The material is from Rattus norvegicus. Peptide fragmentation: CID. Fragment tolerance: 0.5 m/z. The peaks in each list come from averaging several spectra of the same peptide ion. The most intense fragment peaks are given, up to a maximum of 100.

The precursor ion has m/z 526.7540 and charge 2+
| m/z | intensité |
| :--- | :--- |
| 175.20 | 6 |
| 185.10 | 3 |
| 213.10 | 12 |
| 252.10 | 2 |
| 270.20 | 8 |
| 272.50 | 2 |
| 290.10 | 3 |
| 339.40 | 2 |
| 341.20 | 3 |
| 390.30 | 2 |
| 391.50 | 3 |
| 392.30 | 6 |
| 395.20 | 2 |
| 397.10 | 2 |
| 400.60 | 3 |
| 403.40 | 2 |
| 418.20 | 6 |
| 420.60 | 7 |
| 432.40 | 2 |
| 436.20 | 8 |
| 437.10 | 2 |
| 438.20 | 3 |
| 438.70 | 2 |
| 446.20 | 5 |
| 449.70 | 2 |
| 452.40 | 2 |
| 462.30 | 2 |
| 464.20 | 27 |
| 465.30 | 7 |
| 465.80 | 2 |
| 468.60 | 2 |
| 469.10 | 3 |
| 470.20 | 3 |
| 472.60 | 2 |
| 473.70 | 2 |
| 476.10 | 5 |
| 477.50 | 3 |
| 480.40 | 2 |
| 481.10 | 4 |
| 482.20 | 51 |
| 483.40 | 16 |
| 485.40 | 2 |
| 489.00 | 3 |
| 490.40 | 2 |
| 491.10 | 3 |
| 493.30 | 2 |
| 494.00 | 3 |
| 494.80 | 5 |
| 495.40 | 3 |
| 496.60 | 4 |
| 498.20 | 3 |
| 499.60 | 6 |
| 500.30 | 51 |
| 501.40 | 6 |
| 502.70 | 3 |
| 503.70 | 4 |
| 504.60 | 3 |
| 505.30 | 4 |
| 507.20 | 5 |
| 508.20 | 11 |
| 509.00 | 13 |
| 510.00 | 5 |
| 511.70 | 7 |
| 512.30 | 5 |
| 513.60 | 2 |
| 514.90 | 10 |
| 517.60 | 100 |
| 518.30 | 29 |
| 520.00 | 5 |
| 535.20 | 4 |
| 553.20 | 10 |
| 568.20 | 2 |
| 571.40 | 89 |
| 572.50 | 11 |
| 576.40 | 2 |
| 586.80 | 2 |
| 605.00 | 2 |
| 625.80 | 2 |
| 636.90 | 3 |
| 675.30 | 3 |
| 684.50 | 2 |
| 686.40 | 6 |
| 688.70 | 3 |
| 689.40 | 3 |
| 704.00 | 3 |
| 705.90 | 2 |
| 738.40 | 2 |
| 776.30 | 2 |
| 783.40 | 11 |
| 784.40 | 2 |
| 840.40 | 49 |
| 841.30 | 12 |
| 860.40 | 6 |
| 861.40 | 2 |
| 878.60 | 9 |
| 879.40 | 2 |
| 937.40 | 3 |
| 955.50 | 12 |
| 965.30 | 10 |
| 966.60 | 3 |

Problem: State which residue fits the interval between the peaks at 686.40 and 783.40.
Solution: gap=97.00; residue=proline (P); residue mass=97.05

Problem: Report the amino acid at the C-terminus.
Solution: R, that is, arginine.

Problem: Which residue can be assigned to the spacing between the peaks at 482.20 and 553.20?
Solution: The separation is 71.00, consistent with alanine (A) at residue mass 71.04.

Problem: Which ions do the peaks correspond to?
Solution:
175.20,y1
185.10,a2
213.10,b2
252.10,b3-H2O
270.20,b3
290.10,y2
464.20,b5-H2O
465.30,b5-H2O isotope
482.20,b5
483.40,b5 isotope
500.30,y4
501.40,y4 isotope
517.60,p-H2O^2
535.20,b6-H2O
553.20,b6
571.40,y5
572.50,y5 isotope
686.40,y6
783.40,y7
784.40,y7 isotope
840.40,y8
841.30,y8 isotope
860.40,b9-H2O
861.40,b9-H2O isotope
878.60,b9
879.40,b9 isotope
955.50,y9

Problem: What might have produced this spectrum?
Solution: PDGPDAPIDR, 0.99

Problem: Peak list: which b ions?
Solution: b2, b3, b5, b6 and b9.

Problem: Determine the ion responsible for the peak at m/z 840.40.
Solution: The peak at m/z 840.40 is assigned to y8, which represents the last 8 residues (GPDAPIDR), charge 1+.